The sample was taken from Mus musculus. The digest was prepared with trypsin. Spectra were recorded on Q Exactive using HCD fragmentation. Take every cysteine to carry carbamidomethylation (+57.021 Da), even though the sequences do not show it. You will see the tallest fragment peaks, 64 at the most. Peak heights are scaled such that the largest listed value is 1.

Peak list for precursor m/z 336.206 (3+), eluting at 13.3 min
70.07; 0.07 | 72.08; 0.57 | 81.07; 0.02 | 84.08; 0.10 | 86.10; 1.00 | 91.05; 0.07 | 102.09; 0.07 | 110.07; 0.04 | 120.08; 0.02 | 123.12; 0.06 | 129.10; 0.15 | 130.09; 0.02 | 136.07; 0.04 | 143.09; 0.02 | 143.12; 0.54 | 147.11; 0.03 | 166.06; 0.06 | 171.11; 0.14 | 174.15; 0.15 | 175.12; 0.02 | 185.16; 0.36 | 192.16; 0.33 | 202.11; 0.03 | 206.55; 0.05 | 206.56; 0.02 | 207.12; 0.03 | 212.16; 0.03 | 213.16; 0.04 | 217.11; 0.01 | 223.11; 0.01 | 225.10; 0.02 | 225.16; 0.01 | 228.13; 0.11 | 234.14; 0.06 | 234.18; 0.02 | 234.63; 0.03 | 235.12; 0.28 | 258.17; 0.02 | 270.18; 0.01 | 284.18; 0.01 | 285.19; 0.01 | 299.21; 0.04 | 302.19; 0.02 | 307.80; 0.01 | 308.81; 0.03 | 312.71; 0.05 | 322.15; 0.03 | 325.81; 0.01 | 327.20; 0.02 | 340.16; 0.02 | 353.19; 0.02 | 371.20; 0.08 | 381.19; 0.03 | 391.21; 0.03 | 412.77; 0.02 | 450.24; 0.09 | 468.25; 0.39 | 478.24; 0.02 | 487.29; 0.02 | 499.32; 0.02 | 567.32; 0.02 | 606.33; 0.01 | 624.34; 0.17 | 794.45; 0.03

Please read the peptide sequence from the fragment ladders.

With a charge of 3+, the precursor at m/z 336.206 amounts to 1005.596 Da as a neutral molecule.

Stepping through the y ions from the C-terminus, beginning from water plus a proton (19.018):
y1 147.11: +128.09 = K
y2 234.14: +87.03 = S
y3 371.20: +137.06 = H
y4 468.25: +97.05 = P
y5 567.32: +99.07 = V
y6 624.34: +57.02 = G
y8 794.45: +170.11 = a gap, perhaps A + V, or G + L/I
Step from the final y ion to the whole peptide (MH+): 212.15 = a gap, perhaps L/I + V

b series (read from the N-terminus; start 1.007, a proton):
b2 213.16: +212.15 = a gap, perhaps L/I + V
b3 270.18: +57.02 = G

Between the cleavages of b 270.18 and y 624.34, by the precursor mass: 113.09 = L/I

That gives [212.15]GLGVPHSK; these steps do not settle the rest. Mass does not tell L from I, so L stands for either.

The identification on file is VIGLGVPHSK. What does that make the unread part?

212.15: VI, 212.152 by calculation
Whole peptide: calculated 1005.597 Da, measured 1005.596.

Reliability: 0.99
Peak identities: 86.10 immonium L/I, 72.08 immonium V, 143.12 IG-CO internal, 468.25 y4+, 185.16 a2+, 235.12 PH internal, 624.34 y6+, 129.10 y1-H2O+, 171.11 IG internal, 228.13 GLG internal, 84.08 immonium K-NH3, 450.24 y4-H2O+, 371.20 y3+, 70.07 immonium P, 234.14 y2+, 213.16 b2+, 110.07 immonium H, 322.15 PHS internal, 207.12 PH-CO internal, 234.63 y4++, 794.45 y8+, 147.11 y1+, 391.21 GVPH internal, 130.09 y1-NH3+, 225.10 HS internal, 353.19 y3-H2O+, 327.20 GLGV internal, 567.32 y5+, 606.33 y6-H2O+, 270.18 b3+